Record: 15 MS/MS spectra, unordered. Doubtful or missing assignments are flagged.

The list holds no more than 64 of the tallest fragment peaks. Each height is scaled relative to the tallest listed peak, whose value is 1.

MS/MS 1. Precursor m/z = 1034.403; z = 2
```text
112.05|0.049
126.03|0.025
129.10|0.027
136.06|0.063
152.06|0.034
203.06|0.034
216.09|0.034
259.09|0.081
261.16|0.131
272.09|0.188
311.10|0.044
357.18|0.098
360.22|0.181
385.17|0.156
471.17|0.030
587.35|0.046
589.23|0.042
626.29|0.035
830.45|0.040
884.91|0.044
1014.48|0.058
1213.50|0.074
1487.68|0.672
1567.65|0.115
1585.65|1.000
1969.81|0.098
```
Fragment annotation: 1585.65 (y14), 1487.68 (y14-H3PO4), 272.09 (b3-H3PO4), 360.22 (y3), 385.17 (b4-H3PO4), 261.16 (y2), 1567.65 (y14-H2O), 357.18 (int. ENI), 1213.50 (y10), 1014.48 (y9-H3PO4), 587.35 (y5), 830.45 (y7), 203.06 (b2), 129.10 (y1-H2O)
Interpretation: SDS[Phospho]LPGSMTDS[Phospho]NENIVNK
Estimated probability: 0.70
Alternative assignments: S[Phospho]DSLPGSMTDS[Phospho]NENIVNK 0.20; SDS[Phospho]LPGSMT[Phospho]DSNENIVNK 0.05
The fragments leave the site open.

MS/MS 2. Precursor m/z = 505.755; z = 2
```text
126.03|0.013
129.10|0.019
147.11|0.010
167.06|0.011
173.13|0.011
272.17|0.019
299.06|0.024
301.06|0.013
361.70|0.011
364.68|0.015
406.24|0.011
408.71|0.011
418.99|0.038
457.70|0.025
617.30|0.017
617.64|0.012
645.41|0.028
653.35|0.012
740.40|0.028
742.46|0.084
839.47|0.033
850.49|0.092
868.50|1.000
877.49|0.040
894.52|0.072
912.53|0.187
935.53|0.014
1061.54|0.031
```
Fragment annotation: 742.46 (y6), 645.41 (y5), 129.10 (y1-H2O), 406.24 (y7-H3PO4^2), 147.11 (y1)
Interpretation: TS[Phospho]PTQLRK
Estimated probability: 0.85
Alternative assignments: T[Phospho]SPTQLRK 0.05
The fragments leave the site open.
Formula: C39H72N13O16P
Cleavages seen: 3 of 7
Residues the ladder does not order: T1-S2, T4-R7

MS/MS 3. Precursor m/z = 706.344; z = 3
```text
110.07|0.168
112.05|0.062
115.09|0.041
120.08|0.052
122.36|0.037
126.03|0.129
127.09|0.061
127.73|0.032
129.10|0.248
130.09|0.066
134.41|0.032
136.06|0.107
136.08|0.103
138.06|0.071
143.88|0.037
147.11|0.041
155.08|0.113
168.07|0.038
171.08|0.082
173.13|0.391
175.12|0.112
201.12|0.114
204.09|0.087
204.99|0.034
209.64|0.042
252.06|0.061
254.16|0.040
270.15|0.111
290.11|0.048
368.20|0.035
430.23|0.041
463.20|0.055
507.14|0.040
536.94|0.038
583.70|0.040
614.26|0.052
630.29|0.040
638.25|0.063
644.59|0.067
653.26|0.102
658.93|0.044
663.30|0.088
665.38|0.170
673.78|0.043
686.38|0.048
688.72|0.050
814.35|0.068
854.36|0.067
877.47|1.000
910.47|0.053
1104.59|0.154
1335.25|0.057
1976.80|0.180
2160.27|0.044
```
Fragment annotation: 877.47 (y7), 173.13 (a2), 129.10 (y1-H2O), 665.38 (y5), 110.07 (immonium H), 1104.59 (y9), 201.12 (b2), 155.08 (int. GP), 270.15 (b3-H3PO4), 136.08 (immonium Y), 130.09 (y1-NH3), 127.09 (int. GP-CO), 686.38 (y12^2), 430.23 (y7-H2O^2), 147.11 (y1), 254.16 (int. RP)
Interpretation: SLS[Phospho]YGGTGPINLPDQHRPK
Estimated probability: 0.60
Alternative assignments: SLSY[Phospho]GGTGPINLPDQHRPK 0.20; SLSYGGT[Phospho]GPINLPDQHRPK 0.05; another sequence or form 0.15
The fragments leave the site open.

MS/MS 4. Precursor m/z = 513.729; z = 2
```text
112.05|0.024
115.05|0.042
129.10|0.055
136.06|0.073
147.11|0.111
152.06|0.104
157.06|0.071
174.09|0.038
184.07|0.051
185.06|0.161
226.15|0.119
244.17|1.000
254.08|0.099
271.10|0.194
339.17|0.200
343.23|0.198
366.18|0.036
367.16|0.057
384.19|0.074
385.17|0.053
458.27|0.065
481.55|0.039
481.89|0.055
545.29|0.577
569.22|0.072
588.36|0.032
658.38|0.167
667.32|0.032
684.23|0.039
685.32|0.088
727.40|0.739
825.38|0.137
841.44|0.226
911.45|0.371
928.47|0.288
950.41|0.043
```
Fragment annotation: 244.17 (y2), 727.40 (y7-H3PO4), 545.29 (y5), 841.44 (y8-H3PO4), 343.23 (y3), 271.10 (b3-H3PO4), 658.38 (y6), 185.06 (b2-NH3), 825.38 (y7), 226.15 (y2-H2O), 147.11 (y1), 685.32 (b7-H3PO4), 384.19 (b4-H3PO4), 458.27 (y4), 129.10 (y1-H2O), 184.07 (b2-H2O), 684.23 (b6), 174.09 (a2)
Interpretation: SNS[Phospho]LSDVPK
Estimated probability: 0.99
Formula: C39H68N11O19P
Cleavages seen: 7 of 8
Residues the ladder does not order: S1-N2

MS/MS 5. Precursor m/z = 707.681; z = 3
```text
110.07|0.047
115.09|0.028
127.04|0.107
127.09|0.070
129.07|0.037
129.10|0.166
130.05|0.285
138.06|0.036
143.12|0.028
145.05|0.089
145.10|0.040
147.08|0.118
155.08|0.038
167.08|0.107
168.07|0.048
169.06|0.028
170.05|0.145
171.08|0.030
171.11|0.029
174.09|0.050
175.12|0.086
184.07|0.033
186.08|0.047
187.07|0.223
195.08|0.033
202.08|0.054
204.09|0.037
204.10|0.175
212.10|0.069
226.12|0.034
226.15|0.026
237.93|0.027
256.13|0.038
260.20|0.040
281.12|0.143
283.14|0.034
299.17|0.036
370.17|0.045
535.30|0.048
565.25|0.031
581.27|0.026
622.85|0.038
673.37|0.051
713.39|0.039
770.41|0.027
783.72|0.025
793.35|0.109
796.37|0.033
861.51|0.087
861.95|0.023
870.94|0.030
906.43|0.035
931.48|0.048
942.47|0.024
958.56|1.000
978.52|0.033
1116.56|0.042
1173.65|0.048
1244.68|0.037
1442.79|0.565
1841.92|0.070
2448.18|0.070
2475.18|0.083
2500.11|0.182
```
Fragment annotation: 958.56 (y8), 1442.79 (y13), 129.10 (y1-H2O), 861.51 (y7), 212.10 (int. PN), 202.08 (b2), 673.37 (y12^2), 174.09 (a2), 535.30 (y9-NH3^2), 1173.65 (y10), 110.07 (immonium H), 370.17 (b4-H3PO4), 260.20 (y2), 713.39 (y13-NH3^2), 622.85 (y11^2), 1244.68 (y11), 283.14 (b3-H2O), 226.12 (int. QP), 184.07 (b2-H2O), 770.41 (y14-NH3^2), 581.27 (b6-H3PO4), 861.95 (y16-H3PO4^2)
Interpretation: NSVS[Phospho]PNPTASQPPNRPHLK
Estimated probability: 0.99
Formula: C87H142N29O31P
Cleavages seen: 8 of 18
Residues the ladder does not order: N1-S2, V3-N6, S10-Q11, P13-H17, L18-K19

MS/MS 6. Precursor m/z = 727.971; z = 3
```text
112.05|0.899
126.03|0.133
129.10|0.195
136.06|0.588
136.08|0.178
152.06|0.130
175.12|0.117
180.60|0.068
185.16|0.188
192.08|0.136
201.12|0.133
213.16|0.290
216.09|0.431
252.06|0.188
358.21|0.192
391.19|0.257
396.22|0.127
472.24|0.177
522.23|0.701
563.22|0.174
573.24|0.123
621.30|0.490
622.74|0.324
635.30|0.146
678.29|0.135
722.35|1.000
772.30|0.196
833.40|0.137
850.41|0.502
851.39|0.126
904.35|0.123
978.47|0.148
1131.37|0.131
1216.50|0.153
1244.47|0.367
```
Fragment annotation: 722.35 (y6), 522.23 (y4), 850.41 (y7), 621.30 (y5), 391.19 (y3), 772.30 (b14-H2O^2), 136.08 (immonium Y), 472.24 (b4), 978.47 (y9), 635.30 (b5), 201.12 (int. TV), 175.12 (y1)
Interpretation: KDEVYS[Phospho]SGEEGAQTVMSER
Estimated probability: 0.50
Alternative assignments: KDEVYSS[Phospho]GEEGAQTVMSER 0.45
The fragments leave the site open.

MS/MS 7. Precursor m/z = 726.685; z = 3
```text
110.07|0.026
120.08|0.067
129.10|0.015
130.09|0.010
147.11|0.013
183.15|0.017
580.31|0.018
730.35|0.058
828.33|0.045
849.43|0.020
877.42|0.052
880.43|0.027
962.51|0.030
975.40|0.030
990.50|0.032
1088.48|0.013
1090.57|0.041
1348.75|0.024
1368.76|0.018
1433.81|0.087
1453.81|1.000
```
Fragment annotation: 120.08 (immonium F), 730.35 (b6-H3PO4), 877.42 (b7-H3PO4), 828.33 (b6), 1090.57 (y9), 990.50 (b8-H3PO4), 975.40 (b7), 880.43 (y7), 110.07 (immonium H), 580.31 (y5), 129.10 (y1-H2O), 1088.48 (b8), 147.11 (y1), 130.09 (y1-NH3)
Interpretation: RVS[Phospho]FEEFLPIYHSAFQK
Estimated probability: 0.90
Formula: C100H145N24O29P
Cleavages seen: 6 of 16
Residues the ladder does not order: R1-E6, P9-I10, Y11-H12, S13-Q16

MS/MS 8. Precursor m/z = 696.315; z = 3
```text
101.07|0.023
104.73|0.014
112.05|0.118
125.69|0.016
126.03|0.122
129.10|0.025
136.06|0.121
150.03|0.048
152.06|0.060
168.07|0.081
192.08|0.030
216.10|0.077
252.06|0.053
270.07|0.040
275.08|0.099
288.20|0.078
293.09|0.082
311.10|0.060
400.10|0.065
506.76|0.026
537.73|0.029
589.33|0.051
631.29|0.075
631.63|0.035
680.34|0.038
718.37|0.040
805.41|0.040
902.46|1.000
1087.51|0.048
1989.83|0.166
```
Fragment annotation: 902.46 (y8), 288.20 (y2), 216.10 (b2), 589.33 (y5), 1087.51 (b10-H3PO4), 805.41 (y7), 718.37 (y6), 506.76 (y9-H2O^2), 101.07 (immonium Q)
Interpretation: SQS[Phospho]TKEQTSQPSESVDLR
Estimated probability: 0.30
Alternative assignments: SQSTKEQTS[Phospho]QPSESVDLR 0.25; SQSTKEQT[Phospho]SQPSESVDLR 0.25; SQST[Phospho]KEQTSQPSESVDLR 0.10; another sequence or form 0.10
The fragments leave the site open.

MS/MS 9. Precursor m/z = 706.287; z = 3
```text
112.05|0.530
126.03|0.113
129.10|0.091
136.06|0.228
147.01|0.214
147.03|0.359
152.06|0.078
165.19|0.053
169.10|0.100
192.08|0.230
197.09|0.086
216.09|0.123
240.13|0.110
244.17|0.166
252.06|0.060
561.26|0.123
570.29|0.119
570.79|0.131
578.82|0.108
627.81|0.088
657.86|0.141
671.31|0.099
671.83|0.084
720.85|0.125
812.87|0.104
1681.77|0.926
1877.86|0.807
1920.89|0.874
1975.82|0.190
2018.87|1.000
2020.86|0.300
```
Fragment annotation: 1681.77 (y16-H3PO4), 244.17 (y2), 720.85 (y13^2), 570.29 (y10^2), 240.13 (b3-H3PO4), 812.87 (y15-H3PO4^2), 671.31 (y12^2), 129.10 (y1-H2O), 627.81 (y11^2)
Interpretation: AS[Phospho]VGS[Phospho]DVSDTHVDEEGKPK
Estimated probability: 0.90
Formula: C80H131N23O40P2
Cleavages seen: 5 of 18
Residues the ladder does not order: A1-D6, T10-K17, P18-K19

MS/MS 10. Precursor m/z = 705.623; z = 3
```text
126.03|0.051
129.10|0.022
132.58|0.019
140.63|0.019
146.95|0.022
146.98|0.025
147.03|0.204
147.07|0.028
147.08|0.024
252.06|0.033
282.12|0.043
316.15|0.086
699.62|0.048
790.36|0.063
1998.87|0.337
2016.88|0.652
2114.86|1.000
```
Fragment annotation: 2114.86 (p), 316.15 (y3), 790.36 (y14^2), 699.62 (p-H2O^3), 282.12 (b3)
Interpretation: SGHSS[Phospho]PTSSRHS[Phospho]TTTKPAE
Estimated probability: 0.10
Alternative assignments: SGHSS[Phospho]PTSS[Phospho]RHSTTTKPAE 0.05; SGHSS[Phospho]PTS[Phospho]SRHSTTTKPAE 0.05; SGHSS[Phospho]PTSSRHSTT[Phospho]TKPAE 0.05; another sequence or form 0.75
The fragments leave the site open.

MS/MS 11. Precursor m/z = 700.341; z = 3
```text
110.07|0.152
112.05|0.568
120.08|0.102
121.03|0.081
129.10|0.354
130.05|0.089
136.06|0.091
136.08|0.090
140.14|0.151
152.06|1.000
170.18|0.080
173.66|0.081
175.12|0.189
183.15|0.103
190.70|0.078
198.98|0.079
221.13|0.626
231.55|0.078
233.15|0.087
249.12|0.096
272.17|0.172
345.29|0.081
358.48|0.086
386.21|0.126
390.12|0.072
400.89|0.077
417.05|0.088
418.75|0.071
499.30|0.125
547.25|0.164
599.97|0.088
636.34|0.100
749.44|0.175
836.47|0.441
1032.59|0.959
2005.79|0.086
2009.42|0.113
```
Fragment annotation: 1032.59 (y9), 221.13 (a2), 836.47 (y7), 175.12 (y1), 749.44 (y6), 272.17 (y2), 110.07 (immonium H), 386.21 (y3), 499.30 (y4), 120.08 (immonium F), 249.12 (b2)
Interpretation: TFM[Oxidation]GNNNGNTPVSHLLNPR
Estimated probability: 0.90
Formula: C88H139N29O29S
Cleavages seen: 8 of 18
Residues the ladder does not order: T1-F2, M3-T10, P11-V12, H14-L15

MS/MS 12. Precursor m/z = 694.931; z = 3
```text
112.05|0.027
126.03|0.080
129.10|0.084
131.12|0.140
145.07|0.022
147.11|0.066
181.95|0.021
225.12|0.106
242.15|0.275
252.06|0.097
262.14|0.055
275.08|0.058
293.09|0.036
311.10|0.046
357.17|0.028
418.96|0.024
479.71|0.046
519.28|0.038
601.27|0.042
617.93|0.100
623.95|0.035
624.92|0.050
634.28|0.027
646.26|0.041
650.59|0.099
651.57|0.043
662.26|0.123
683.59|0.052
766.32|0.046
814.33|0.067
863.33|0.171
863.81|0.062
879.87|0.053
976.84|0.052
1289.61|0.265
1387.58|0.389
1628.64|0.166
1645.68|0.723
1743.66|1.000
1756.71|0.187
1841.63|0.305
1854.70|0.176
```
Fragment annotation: 1743.66 (y15-H3PO4), 1841.63 (y15), 242.15 (b2), 1628.64 (y14-H3PO4), 662.26 (p-H3PO4^3), 225.12 (b2-NH3), 129.10 (y1-H2O), 147.11 (y1), 863.81 (y14^2), 262.14 (y2), 976.84 (y16-NH3^2), 519.28 (y4), 357.17 (b3)
Interpretation: LQDDVDKDT[Phospho]GS[Phospho]DDKEDK
Estimated probability: 0.90
Formula: C76H125N21O43P2
Cleavages seen: 5 of 16
Residues the ladder does not order: L1-Q2, D4-D13, K14-E15

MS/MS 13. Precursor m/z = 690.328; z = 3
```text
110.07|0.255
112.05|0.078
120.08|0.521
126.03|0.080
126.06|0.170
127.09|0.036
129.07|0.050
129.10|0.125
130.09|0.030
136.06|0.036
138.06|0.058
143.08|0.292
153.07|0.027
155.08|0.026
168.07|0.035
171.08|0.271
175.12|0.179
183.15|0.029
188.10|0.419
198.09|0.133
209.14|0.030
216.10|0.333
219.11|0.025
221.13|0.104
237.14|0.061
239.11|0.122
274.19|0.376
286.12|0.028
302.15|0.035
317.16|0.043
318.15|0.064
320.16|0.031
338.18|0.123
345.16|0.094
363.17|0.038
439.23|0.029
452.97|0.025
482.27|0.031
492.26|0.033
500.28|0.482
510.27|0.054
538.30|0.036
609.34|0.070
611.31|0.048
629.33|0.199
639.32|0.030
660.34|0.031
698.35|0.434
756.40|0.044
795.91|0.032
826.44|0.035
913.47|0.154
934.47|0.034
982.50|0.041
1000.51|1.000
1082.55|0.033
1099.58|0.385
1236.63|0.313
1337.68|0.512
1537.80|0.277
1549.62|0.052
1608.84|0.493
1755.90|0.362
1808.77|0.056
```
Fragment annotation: 1000.51 (y9-H3PO4), 120.08 (immonium F), 1337.68 (y12-H3PO4), 1608.84 (y15-H3PO4), 500.28 (y4), 698.35 (y6-H3PO4), 188.10 (a2), 1099.58 (y10-H3PO4), 274.19 (y2), 1755.90 (y16-H3PO4), 216.10 (b2), 1236.63 (y11-H3PO4), 1537.80 (y14-H3PO4), 110.07 (immonium H), 629.33 (y5), 175.12 (y1), 913.47 (y8-H3PO4), 198.09 (b2-H2O), 338.18 (int. VTH), 239.11 (int. TH), 345.16 (b3-H2O), 237.14 (int. HV), 611.31 (y5-H2O), 363.17 (b3), 826.44 (y7-H3PO4), 302.15 (int. TFA-H2O), 320.16 (int. TFA), 482.27 (y4-H2O), 209.14 (int. HV-CO), 439.23 (int. TVTH), 219.11 (int. FA)
Interpretation: NTFATVTHVSSKS[Phospho]EPEVR
Estimated probability: 0.98
Formula: C85H138N25O33P
Cleavages seen: 6 of 17
Residues the ladder does not order: N1-T2, A4-S13, P15-E16

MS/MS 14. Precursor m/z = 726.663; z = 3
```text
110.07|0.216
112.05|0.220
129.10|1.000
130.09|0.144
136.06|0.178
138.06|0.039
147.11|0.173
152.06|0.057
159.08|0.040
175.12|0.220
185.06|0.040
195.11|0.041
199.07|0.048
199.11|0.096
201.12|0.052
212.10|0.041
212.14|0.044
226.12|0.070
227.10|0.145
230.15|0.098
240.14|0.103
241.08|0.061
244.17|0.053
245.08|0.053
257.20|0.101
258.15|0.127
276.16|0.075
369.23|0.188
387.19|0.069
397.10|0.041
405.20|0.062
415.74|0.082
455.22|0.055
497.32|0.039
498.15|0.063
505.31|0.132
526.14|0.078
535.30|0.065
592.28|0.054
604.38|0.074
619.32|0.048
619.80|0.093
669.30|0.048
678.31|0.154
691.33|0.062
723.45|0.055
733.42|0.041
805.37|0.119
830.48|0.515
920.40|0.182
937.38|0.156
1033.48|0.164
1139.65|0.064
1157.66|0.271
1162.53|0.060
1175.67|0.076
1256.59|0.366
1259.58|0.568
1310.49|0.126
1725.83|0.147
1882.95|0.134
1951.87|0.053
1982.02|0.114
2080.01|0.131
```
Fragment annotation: 129.10 (b2^2), 1259.58 (y11), 920.40 (y8), 147.11 (y1), 1033.48 (y9), 678.31 (b11-H2O^2), 130.09 (y1-NH3), 258.15 (y2-H2O), 805.37 (y7), 257.20 (b2), 276.16 (y2), 387.19 (y3-H2O), 405.20 (y3), 691.33 (y6), 1162.53 (y10), 455.22 (int. PELD), 592.28 (b5-H3PO4)
Interpretation: KKS[Phospho]S[Phospho]VTKPELDNSAQEEK
Estimated probability: 0.80
Alternative assignments: KKS[Phospho]SVT[Phospho]KPELDNSAQEEK 0.15; KKSS[Phospho]VT[Phospho]KPELDNSAQEEK 0.05
The fragments leave the site open.

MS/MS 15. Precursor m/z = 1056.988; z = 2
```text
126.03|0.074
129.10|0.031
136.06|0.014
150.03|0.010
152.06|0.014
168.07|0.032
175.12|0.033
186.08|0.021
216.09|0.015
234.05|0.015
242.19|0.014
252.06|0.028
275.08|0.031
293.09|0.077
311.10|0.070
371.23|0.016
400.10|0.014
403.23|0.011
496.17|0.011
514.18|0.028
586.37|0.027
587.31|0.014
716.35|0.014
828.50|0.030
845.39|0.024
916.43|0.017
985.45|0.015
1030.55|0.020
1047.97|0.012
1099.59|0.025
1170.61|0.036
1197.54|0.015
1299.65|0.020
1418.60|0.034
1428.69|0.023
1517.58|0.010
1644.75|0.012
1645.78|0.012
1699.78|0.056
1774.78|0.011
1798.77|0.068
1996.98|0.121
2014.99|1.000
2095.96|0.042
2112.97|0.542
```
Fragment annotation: 2112.97 (p), 1170.61 (y11-H3PO4), 175.12 (y1), 828.50 (y7), 586.37 (y5), 1099.59 (y10-H3PO4), 845.39 (b7), 1428.69 (y13-H3PO4), 1030.55 (y9), 1299.65 (y12-H3PO4), 916.43 (b8), 371.23 (b3), 985.45 (b9-H3PO4), 1197.54 (y10), 242.19 (b2), 716.35 (b6), 587.31 (b5), 1047.97 (p-H2O^2), 1644.75 (y15-H3PO4)
Interpretation: LKESEEEAS[Phospho]SDLENALIR
Estimated probability: 0.85
Alternative assignments: another sequence or form 0.15
Formula: C84H142N23O38P
Cleavages seen: 10 of 17
Residues the ladder does not order: L1-K2, S4-E5, S10-D11, L12-E13, N14-I17

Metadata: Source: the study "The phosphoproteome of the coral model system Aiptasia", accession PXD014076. Sample source (organism): Exaiptasia diaphana. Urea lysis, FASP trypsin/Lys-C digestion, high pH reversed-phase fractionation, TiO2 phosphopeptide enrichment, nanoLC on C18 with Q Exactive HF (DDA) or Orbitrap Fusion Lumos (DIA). Proteolytic enzyme: trypsin. Fragment m/z values are singly charged equivalents where a charge could be assigned, and as recorded otherwise.